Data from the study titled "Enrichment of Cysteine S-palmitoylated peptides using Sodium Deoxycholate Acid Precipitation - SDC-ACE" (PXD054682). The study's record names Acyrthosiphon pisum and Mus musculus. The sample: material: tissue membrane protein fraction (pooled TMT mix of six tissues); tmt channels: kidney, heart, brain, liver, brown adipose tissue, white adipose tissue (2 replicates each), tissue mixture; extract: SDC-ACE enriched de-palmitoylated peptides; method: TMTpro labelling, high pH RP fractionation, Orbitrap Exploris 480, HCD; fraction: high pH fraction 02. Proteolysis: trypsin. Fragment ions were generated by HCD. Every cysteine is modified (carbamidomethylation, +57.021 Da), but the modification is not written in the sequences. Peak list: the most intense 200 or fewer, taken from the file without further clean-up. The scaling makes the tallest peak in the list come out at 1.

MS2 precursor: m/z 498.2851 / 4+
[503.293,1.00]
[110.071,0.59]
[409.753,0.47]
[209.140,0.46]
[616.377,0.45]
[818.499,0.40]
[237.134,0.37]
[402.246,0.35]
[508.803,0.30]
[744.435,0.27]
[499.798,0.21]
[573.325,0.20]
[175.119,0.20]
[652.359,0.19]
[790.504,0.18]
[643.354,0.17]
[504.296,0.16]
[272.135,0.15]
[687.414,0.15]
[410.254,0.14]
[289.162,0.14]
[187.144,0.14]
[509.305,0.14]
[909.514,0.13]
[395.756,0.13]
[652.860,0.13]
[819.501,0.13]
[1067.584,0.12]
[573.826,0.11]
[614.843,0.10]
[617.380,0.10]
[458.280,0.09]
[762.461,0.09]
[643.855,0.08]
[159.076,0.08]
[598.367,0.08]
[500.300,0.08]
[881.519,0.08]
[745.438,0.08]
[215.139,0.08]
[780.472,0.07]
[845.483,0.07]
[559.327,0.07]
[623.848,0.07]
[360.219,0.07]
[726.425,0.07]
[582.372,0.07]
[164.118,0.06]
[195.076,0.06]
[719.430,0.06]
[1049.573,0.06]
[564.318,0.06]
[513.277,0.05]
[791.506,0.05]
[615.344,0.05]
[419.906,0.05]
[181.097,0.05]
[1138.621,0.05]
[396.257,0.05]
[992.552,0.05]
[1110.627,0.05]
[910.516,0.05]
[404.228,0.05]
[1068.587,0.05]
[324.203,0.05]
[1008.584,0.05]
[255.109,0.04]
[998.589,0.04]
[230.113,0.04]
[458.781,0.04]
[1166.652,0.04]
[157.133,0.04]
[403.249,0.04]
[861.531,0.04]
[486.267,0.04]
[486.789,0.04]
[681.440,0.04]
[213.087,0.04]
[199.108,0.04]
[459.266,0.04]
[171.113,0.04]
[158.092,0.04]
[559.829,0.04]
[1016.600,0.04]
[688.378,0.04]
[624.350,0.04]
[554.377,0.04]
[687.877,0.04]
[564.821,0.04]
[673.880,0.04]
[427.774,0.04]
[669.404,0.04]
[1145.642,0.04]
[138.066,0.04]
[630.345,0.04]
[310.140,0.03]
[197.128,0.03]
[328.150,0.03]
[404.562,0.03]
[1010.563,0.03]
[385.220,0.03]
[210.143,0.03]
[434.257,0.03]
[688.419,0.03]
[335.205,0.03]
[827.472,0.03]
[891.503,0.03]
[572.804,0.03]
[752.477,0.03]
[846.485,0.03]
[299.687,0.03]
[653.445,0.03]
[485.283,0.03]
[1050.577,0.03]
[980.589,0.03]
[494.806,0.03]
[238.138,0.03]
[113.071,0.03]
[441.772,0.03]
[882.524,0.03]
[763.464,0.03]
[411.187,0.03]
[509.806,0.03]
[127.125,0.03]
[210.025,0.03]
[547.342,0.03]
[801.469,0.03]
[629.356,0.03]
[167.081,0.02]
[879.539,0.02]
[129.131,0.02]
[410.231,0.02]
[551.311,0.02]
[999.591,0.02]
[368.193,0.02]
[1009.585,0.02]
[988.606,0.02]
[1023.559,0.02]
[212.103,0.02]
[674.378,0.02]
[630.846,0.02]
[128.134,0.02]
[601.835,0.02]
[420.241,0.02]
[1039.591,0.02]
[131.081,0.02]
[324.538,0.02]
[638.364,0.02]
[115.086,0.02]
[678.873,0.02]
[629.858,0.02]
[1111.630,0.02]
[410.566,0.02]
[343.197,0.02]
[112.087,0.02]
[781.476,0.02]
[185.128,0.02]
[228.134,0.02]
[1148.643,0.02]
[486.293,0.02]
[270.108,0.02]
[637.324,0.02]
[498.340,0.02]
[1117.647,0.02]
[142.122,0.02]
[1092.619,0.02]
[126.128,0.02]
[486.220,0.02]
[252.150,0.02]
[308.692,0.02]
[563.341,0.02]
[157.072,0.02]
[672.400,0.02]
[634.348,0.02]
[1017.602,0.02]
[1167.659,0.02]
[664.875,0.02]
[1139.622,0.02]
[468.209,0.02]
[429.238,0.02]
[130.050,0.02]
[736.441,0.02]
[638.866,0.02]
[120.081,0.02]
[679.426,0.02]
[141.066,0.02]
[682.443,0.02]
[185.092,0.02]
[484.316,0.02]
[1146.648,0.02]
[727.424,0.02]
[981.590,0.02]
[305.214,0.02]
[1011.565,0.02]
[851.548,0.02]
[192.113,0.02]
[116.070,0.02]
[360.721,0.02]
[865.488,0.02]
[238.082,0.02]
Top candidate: HVGLRVGVPTETGALTLNR, probability 99%
Formula: C86H148N28O26
Error: -0.3 ppm
Cleavages seen: 14 of 18
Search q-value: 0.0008
Taxon: Mus musculus
Precursor neutral mass: 1989.111 Da
What each peak is: imm. H at 110.071; imm. R-NH3 at 112.087; int(TG-CO) at 131.081; int(TG-H2O) at 141.066; int(AL-CO) at 157.133; y1-NH3 at 158.092; int(TG) at 159.076; int(GL) at 171.113; y1 at 175.119; int(PT-H2O) at 181.097; int(AL) at 185.128; int(LT-CO) at 187.144; int(VP) at 197.128; int(PT) at 199.108; a2 at 209.140; a2 isotope at 210.143; int(TGA-H2O) at 212.103; int(LT) at 215.139; int(LN) at 228.134; int(TGA) at 230.113; b2 at 237.134; b2 isotope at 238.138; y4^2 at 252.150; y2-NH3 at 272.135; y2 at 289.162; y5-H2O^2 at 299.687; y5^2 at 308.692; int(PTE-H2O) at 310.140; int(PTE) at 328.150; y6-H2O^2 at 335.205; int(TGAL) at 343.197; b7^2 at 360.219; b7^2 isotope at 360.721; y3-NH3 at 385.220; y3 at 402.246; y3 isotope at 403.249; b8^2 at 409.753; b8^2 isotope at 410.254; b9^2 at 458.280; b9^2 isotope at 458.781; y4-H2O at 485.283; int(PTETG) at 486.220; y4-NH3 at 486.267; y4 at 503.293; y4 isotope at 504.296; b10^2 at 508.803; b10^2 isotope at 509.305; b10^2 2nd isotope at 509.806; b5 at 563.341; b11-H2O^2 at 564.318; b11-H2O^2 isotope at 564.821; b11^2 at 573.325; b11^2 isotope at 573.826; y5-H2O at 598.367; b12-H2O^2 at 614.843; b12-H2O^2 isotope at 615.344; y5 at 616.377; y5 isotope at 617.380; b12^2 at 623.848; b12^2 isotope at 624.350; b13-H2O^2 at 643.354; b13-H2O^2 isotope at 643.855; b13^2 at 652.359; b13^2 isotope at 652.860; y6-H2O at 669.404; b14-H2O^2 at 678.873; y6 at 687.414; b14^2 at 687.877; b14^2 isotope at 688.378; y6 isotope at 688.419; b7 at 719.430; y7-H2O at 726.425; y7-H2O isotope at 727.424; y7 at 744.435; y7 isotope at 745.438; a8 at 790.504; a8 isotope at 791.506; b8-NH3 at 801.469; b8 at 818.499; b8 isotope at 819.501; y8-H2O at 827.472; y8 at 845.483; y8 isotope at 846.485; a10 at 988.606; b10-H2O at 998.589; b10-H2O isotope at 999.591; b10 at 1016.600; b10 isotope at 1017.602; a11 at 1117.647; b11 at 1145.642; b11 isotope at 1146.648